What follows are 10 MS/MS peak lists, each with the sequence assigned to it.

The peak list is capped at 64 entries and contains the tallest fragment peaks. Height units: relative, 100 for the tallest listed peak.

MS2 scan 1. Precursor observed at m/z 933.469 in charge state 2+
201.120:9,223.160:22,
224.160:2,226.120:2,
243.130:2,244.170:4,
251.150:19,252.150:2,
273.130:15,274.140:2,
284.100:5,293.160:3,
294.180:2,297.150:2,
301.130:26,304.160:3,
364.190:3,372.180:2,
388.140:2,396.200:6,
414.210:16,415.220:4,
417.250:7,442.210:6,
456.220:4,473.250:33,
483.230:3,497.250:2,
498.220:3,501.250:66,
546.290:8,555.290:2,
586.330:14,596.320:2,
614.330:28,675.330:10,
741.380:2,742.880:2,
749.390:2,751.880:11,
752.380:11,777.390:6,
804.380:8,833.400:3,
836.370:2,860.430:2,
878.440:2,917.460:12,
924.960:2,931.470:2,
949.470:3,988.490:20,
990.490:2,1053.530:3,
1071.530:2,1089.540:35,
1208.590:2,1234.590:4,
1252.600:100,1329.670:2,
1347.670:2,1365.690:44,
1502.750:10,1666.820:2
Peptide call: SLYHIYTALEEEIER - secure
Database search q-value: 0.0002 | Protein: Heme oxygenase 1 (Hmox1, P06762) | Organism: Rattus norvegicus | Measured neutral mass: 1864.923 Da | Termini: one end was not made by the enzyme
Assigned peaks: b2 (201.120), internal-HI (251.150), internal-YH (301.130), y2 (304.160), b3 (364.190), internal-LYH (414.210), internal-TALE (415.220), y3 (417.250), a4 (473.250), b4-H2O (483.230), b4 (501.250), y4 (546.290), b5-H2O (596.320), b5 (614.330), y5 (675.330), y12-H2O++ (742.880), y12++ (751.880), y12++ isotope (752.380), b6 (777.390), y6 (804.380), y13++ (833.400), b7-H2O (860.430), b7 (878.440), y7 (917.460), parent-NH3++ (924.960), b8-H2O (931.470), b8 (949.470), y8 (988.490), y9-H2O (1071.530), y9 (1089.540), y10-H2O (1234.590), y10 (1252.600), y11-H2O (1347.670), y11 (1365.690), y12 (1502.750)

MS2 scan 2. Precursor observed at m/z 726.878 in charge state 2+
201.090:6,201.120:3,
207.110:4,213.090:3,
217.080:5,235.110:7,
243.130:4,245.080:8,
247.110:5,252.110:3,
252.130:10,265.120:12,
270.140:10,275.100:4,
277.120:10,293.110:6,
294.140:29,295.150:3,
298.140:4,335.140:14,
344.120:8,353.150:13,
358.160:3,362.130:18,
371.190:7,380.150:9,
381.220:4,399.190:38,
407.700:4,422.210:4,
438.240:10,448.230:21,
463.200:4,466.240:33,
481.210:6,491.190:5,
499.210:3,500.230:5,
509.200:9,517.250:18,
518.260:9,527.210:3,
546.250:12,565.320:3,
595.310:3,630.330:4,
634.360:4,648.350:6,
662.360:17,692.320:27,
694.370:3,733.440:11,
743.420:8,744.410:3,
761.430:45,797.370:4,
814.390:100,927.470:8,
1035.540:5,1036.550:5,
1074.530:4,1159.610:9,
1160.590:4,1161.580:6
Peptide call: HGGTIPVVPTAEFQ - probable
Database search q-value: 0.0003 | Protein: Glutamate dehydrogenase 1, mitochondrial (Glud1, P10860) | Organism: Rattus norvegicus | Measured neutral mass: 1451.741 Da | Termini: one end was not made by the enzyme
Assigned peaks: b3 (252.110), y2-NH3 (277.120), y2 (294.140), b4-H2O (335.140), b4 (353.150), b8++ (381.220), internal-PTAE (399.190), b5-H2O (448.230), b5 (466.240), b7 (662.360), y6 (692.320), b8-H2O (743.420), b8 (761.430), b12 (1159.610)

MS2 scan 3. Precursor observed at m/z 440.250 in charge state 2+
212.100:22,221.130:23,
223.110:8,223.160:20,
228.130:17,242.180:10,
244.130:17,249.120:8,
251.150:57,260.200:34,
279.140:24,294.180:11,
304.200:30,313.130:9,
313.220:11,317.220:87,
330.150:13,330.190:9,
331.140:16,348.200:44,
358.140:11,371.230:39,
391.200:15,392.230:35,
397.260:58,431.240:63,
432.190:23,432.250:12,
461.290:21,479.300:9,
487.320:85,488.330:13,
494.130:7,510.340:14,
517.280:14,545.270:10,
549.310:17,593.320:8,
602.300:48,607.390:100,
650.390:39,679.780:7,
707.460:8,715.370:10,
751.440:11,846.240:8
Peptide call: QTYGIGLK - secure
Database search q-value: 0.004 | Protein: Electron transfer flavoprotein-ubiquinone oxidoreductase, mitochondrial (Etfdh, Q6UPE1) | Organism: Rattus norvegicus | Measured neutral mass: 878.485 Da | Termini: one end was not made by the enzyme
Assigned peaks: y2 (260.200), y3 (317.220), internal-YGIG (391.200), b4-H2O (432.190), b5-H2O (545.270), b6-H2O (602.300), y6 (650.390), y7 (751.440)

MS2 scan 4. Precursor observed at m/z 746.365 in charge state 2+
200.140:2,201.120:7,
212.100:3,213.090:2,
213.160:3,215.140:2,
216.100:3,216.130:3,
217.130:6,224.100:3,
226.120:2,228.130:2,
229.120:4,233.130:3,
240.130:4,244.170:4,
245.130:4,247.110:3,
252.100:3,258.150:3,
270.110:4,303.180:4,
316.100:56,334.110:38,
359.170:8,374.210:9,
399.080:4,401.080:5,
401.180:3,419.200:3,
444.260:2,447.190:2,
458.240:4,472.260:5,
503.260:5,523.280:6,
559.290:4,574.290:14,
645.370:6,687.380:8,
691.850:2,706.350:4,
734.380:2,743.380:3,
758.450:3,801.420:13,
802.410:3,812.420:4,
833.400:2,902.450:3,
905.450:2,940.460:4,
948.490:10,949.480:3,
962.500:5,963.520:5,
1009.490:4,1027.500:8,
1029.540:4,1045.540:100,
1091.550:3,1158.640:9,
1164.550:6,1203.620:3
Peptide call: EGM[+15.9949]LPFNLAEAQR - secure
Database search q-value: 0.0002 | Protein: Electrogenic aspartate/glutamate antiporter SLC25A13, mitochondrial (Slc25a13, F1LZW6) | Organism: Rattus norvegicus | Measured neutral mass: 1490.715 Da | Termini: one end was not made by the enzyme
Assigned peaks: internal-PF (245.130), b3-CH4SO (270.110), y2 (303.180), b3-H2O (316.100), b3 (334.110), internal-PFN (359.170), y3 (374.210), b4 (447.190), y4 (503.260), y9++ (523.280), y5 (574.290), y6 (687.380), y7 (801.420), y8 (948.490), y9 (1045.540), y10 (1158.640)

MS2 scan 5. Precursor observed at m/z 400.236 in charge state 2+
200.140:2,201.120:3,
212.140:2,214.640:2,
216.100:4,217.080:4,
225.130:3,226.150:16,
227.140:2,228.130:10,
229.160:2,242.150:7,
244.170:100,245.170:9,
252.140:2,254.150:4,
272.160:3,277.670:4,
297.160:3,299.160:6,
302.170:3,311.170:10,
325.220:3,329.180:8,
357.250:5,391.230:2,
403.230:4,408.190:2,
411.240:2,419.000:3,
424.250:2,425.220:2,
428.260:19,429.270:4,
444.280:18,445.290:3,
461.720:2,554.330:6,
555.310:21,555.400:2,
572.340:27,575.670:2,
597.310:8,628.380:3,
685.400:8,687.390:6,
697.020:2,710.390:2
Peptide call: GGLQSIPK - probable
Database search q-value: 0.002 | Protein: Electron transfer flavoprotein-ubiquinone oxidoreductase, mitochondrial (Etfdh, Q6UPE1) | Organism: Rattus norvegicus | Measured neutral mass: 798.457 Da | Termini: one end was not made by the enzyme
Assigned peaks: a3 (200.140), internal-QS (216.100), y2-NH3 (227.140), b3 (228.130), internal-LQ (242.150), y2 (244.170), y5-H2O++ (277.670), internal-LQS-H2O (311.170), internal-LQS (329.180), y3 (357.250), parent-H2O++ (391.230), b5-H2O (425.220), y4 (444.280), y5-H2O (554.330), y5-NH3 (555.310), y5 (572.340)

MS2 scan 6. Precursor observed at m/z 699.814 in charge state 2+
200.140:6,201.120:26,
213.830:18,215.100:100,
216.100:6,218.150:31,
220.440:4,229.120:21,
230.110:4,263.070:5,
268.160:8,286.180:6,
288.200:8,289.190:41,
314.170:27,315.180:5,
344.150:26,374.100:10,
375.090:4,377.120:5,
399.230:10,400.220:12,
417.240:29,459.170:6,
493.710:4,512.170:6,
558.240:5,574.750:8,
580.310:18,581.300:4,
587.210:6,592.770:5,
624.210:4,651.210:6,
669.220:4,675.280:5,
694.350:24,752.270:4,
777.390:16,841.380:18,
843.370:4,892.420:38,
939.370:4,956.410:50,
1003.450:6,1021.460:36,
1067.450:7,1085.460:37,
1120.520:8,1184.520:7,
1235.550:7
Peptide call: VDVEDM[+15.9949]NYQAAK - secure
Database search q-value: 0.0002 | Protein: Long-chain-fatty-acid--CoA ligase 1 (Acsl1, P18163) | Organism: Rattus norvegicus | Measured neutral mass: 1397.613 Da | Termini: one end was not made by the enzyme
Assigned peaks: y2-H2O (200.140), y2-NH3 (201.120), b2 (215.100), y2 (218.150), internal-VE (229.120), internal-DM[+15.9949] (263.070), a3 (286.180), y3 (289.190), b3 (314.170), y4-NH3 (400.220), y4 (417.240), internal-DVED (459.170), b5 (558.240), y5 (580.310), y10++ (592.770), y6 (694.350), y7-CH4SO (777.390), y7 (841.380), y8-NH3 (939.370), y8 (956.410), y9-CH4SO (1021.460), y9-H2O (1067.450), y9 (1085.460), y10-CH4SO (1120.520), y10 (1184.520), y11-CH4SO (1235.550)

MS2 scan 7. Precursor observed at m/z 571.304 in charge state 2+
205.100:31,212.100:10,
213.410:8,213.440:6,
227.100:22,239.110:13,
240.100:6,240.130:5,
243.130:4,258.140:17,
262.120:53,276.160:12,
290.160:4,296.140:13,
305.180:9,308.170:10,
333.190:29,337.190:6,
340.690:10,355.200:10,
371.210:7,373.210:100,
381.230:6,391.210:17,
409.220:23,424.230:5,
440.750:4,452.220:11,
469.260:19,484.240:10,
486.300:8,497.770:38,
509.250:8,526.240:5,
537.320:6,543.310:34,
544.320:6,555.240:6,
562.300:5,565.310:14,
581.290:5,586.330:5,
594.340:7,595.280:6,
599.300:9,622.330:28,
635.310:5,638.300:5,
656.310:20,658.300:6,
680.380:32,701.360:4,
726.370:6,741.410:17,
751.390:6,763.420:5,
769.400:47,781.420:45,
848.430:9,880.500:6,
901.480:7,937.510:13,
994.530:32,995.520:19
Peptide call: FGGVTHGLPEK - secure
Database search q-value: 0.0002 | Protein: Very long-chain specific acyl-CoA dehydrogenase, mitochondrial (Acadvl, P45953) | Organism: Rattus norvegicus | Measured neutral mass: 1140.593 Da | Termini: one end was not made by the enzyme
Assigned peaks: b2 (205.100), y2-H2O (258.140), b3 (262.120), y2 (276.160), internal-HGL (308.170), y6++ (340.690), y3-H2O (355.200), y3 (373.210), y7++ (391.210), internal-THGL (409.220), y8++ (440.750), y9++ (469.260), y4 (486.300), y10++ (497.770), y5 (543.310), parent-H2O++ (562.300), b6-H2O (581.290), b6 (599.300), b7-H2O (638.300), b7 (656.310), y6 (680.380), a8 (741.410), b8-H2O (751.390), y7-H2O (763.420), b8 (769.400), y7 (781.420), b9-H2O (848.430), y8 (880.500), y9 (937.510), y10 (994.530)

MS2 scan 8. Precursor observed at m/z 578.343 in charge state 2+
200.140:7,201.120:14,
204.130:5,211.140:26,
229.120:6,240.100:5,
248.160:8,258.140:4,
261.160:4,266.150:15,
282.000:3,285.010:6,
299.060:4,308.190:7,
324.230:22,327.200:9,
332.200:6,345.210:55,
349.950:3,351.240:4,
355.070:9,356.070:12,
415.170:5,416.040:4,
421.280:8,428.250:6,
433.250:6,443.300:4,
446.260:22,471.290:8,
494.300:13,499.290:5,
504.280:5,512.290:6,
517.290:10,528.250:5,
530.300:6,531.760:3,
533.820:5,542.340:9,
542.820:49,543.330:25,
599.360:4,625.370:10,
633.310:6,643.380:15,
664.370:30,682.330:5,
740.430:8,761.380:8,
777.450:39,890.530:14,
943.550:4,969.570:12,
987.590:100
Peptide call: APPIIFATPTK - secure
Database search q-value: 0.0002 | Measured neutral mass: 1154.671 Da | Termini: one end was not made by the enzyme
Assigned peaks: y2 (248.160), internal-IF (261.160), b3 (266.150), internal-PII (324.230), y3-H2O (327.200), y3 (345.210), internal-PPII (421.280), y4-H2O (428.250), y4 (446.260), y9++ (494.300), y5-H2O (499.290), y5 (517.290), y10-H2O++ (533.820), y10++ (542.820), internal-PIIFAT (643.380), y6 (664.370), y7 (777.450), y8 (890.530), y9-H2O (969.570), y9 (987.590)

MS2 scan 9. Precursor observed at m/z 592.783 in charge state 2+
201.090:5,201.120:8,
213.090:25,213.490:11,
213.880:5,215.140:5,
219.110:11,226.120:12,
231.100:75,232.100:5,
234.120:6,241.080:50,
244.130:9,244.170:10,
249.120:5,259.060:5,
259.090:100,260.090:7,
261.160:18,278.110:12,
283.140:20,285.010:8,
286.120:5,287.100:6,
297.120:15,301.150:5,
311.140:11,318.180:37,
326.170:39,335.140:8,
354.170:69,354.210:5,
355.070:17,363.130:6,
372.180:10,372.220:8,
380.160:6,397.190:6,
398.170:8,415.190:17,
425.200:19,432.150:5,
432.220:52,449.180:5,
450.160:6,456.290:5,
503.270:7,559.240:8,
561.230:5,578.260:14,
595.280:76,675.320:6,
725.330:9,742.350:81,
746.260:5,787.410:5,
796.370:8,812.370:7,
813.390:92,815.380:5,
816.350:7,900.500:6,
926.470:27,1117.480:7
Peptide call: EEIAFYNGNK - secure
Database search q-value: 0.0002 | Protein: ATP-binding cassette sub-family D member 3 (Abcd3, P16970) | Organism: Rattus norvegicus | Measured neutral mass: 1183.551 Da | Termini: one end was not made by the enzyme
Assigned peaks: a2 (231.100), b2-H2O (241.080), y2-NH3 (244.130), b2 (259.090), y2 (261.160), y3-NH3 (301.150), internal-FY (311.140), y3 (318.180), b3-H2O (354.170), b3 (372.180), y4-NH3 (415.190), b4-H2O (425.200), y4 (432.220), internal-YNGN (449.180), y5-NH3 (578.260), y5 (595.280), y6-NH3 (725.330), y6 (742.350), y7-NH3 (796.370), y7 (813.390), y8 (926.470)

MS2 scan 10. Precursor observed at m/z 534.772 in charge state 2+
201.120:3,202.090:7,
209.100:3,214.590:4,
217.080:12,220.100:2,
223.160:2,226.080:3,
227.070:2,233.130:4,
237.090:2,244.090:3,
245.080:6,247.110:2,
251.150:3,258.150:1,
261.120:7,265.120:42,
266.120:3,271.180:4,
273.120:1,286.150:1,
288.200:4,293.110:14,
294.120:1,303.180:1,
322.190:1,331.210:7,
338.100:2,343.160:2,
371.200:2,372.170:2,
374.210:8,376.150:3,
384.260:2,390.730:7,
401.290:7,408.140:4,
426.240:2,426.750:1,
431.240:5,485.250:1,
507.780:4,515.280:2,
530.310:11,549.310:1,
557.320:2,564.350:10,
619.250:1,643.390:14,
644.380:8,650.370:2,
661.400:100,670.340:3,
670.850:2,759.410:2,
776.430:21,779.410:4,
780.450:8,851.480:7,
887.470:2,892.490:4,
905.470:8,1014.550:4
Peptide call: YEDPYLIR - secure
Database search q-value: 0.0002 | Measured neutral mass: 1067.529 Da | Termini: one end was not made by the enzyme
Assigned peaks: a2 (265.120), y2-NH3 (271.180), y2 (288.200), b2 (293.110), y5++ (331.210), internal-PYL (374.210), internal-DPY (376.150), y3-NH3 (384.260), y3 (401.290), b3 (408.140), y4 (564.350), y5-NH3 (644.380), y5 (661.400), y6-NH3 (759.410), y6 (776.430), y7-H2O (887.470), y7 (905.470)

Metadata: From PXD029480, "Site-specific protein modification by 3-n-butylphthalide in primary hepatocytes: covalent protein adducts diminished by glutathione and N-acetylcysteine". Sample: Rattus norvegicus. Primary rat hepatocyte proteins digested and analysed by LC-MS/MS on a Q Exactive HF-X to identify 3-OH-NBP-modified Cys, Lys and Ser sites. The proteins underwent trypsin digestion. What were the spectra measured on? Q Exactive HF-X.